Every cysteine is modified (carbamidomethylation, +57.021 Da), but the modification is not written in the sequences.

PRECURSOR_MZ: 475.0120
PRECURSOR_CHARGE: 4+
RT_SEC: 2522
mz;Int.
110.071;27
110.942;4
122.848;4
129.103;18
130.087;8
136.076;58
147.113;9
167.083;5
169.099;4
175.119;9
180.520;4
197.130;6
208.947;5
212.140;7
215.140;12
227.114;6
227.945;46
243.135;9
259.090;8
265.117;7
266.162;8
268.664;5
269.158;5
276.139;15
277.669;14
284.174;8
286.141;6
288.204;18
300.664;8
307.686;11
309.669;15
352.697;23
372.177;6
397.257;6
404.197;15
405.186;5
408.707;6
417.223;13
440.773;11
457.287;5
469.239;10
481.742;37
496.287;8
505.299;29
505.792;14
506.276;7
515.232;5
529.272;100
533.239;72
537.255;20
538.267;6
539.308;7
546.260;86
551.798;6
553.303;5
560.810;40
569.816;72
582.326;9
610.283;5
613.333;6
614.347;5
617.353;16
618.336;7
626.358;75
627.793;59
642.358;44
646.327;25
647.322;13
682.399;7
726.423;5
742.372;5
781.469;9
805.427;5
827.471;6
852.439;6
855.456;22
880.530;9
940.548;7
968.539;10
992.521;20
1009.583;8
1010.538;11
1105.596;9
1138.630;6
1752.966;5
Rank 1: M[+15.9949]KQEILEEVVRELHK
Assignment confidence: confident
Molecular formula: C82H141N23O26S
Precursor error: +2.6 ppm
Share of listed intensity explained: 39%
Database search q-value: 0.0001
Precursor neutral mass: 1896.019 Da
Peak annotations:
m/z 626.36: y10(2+)
m/z 533.24: b4
m/z 569.82: y9(2+)
m/z 560.81: y9-18(2+)
m/z 505.30: y8(2+)
m/z 110.07: imm H
m/z 646.33: b5
m/z 129.10: y1-18
m/z 617.35: y10-18(2+)
m/z 404.20: b3
m/z 276.14: b2
m/z 440.77: y7(2+)
m/z 469.24: b4-64
m/z 880.53: y7
m/z 147.11: y1
m/z 781.47: y6
m/z 582.33: b5-64
m/z 496.29: y8-18(2+)
m/z 1009.58: y8
m/z 130.09: y1-17
m/z 266.16: y2-18
m/z 284.17: y2
m/z 682.40: y5
m/z 212.14: b2-64
m/z 1138.63: y9
m/z 397.26: y3
m/z 372.18: LEE internal
m/z 742.37: b6-17
m/z 515.23: b4-18

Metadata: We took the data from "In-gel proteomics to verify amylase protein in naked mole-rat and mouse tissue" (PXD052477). Organisms in this study: Mus musculus and Heterocephalus glaber. Conditions of this sample: extract: in-gel tryptic digest. Protease: trypsin. Precursors were fragmented using HCD; instrument: Orbitrap Exploris 480.